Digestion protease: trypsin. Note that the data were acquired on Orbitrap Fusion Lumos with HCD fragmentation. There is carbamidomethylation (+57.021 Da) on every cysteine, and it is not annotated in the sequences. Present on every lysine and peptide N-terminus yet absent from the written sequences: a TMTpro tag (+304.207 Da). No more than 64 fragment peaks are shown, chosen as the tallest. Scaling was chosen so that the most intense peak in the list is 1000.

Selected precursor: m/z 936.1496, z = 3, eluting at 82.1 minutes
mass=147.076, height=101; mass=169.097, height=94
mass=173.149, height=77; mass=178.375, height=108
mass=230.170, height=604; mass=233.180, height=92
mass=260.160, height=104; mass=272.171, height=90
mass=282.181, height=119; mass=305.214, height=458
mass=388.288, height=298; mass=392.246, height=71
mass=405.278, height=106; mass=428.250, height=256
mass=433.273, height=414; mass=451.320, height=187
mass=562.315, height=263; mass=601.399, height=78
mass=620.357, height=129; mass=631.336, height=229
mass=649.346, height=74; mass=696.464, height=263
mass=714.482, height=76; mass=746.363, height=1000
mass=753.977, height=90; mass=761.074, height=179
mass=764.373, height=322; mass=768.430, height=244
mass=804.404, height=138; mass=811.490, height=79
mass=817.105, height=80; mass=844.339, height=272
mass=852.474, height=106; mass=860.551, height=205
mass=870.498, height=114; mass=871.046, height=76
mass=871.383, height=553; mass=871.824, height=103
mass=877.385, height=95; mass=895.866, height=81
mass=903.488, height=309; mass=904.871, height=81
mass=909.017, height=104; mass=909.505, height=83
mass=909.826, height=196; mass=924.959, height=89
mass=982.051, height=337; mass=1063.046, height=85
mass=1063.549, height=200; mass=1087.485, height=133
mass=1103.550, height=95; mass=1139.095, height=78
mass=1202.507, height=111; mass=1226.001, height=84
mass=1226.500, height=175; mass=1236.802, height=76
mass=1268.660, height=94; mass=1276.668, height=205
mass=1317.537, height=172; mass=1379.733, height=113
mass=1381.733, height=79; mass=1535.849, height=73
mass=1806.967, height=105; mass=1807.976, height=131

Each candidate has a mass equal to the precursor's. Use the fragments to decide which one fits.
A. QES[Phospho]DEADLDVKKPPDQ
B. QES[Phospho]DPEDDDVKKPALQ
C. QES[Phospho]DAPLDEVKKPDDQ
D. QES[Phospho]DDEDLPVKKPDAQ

B fits best. Matched b and y ions by option: 5 for A, 11 for B, 5 for C and 5 for D.

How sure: almost certain, 99%
What each peak is: y1 at 147.076 | y2 at 260.160 | y4 at 428.250 | y5 at 860.551 | y7^2+ at 696.464 | y8^2+ at 753.977 | y9^2+ at 811.490 | y12^2+ at 982.051 | b1 at 433.273 | b2 at 562.315 | b4 at 844.339 | b3-98 at 631.336 | b4-98 at 746.363 | b7-98 at 1087.485 | b8-98 at 1202.507 | b9-98 at 1317.537 | b11-98^2+ at 924.959 | a1 at 405.278 | precursor-98^3+ at 903.488 | PA internal at 169.097 | PAL internal at 282.181 | KPA internal at 601.399 | KPAL internal at 714.482 | whole tag at 305.214